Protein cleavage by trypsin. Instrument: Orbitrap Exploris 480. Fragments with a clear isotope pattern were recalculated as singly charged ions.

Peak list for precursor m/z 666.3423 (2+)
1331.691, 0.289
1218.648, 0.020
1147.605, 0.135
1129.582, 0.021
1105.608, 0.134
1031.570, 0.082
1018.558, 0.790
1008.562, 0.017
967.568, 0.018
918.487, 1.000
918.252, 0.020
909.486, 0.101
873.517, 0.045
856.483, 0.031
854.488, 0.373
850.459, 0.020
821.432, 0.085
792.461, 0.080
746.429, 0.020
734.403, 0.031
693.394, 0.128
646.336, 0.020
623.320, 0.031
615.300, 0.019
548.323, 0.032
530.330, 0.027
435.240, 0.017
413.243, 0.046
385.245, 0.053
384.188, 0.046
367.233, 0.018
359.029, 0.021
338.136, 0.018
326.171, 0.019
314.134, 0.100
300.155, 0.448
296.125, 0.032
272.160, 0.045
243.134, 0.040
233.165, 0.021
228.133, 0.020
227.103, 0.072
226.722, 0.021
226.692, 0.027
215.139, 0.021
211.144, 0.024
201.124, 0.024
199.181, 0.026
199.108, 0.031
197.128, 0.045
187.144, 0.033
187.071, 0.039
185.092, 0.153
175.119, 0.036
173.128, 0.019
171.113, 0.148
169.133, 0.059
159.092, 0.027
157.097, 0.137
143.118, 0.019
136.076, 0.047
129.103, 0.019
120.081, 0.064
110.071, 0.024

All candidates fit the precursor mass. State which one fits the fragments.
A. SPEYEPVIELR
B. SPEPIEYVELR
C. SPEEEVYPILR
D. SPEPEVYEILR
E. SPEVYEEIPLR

D, namely SPEPEVYEILR. Count of matched b and y ions: 6 for A, 5 for B, 5 for C, 8 for D and 5 for E.

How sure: 90%
Assignments: 136.08 imm Y; 157.10 a2; 175.12 y1; 185.09 b2; 296.13 b3-H2O; 314.13 b3; 326.17 int PEV; 530.33 y4; 693.39 y5; 792.46 y6; 1018.56 y8; 1129.58 y9-H2O; 1147.61 y9; 1331.69 parent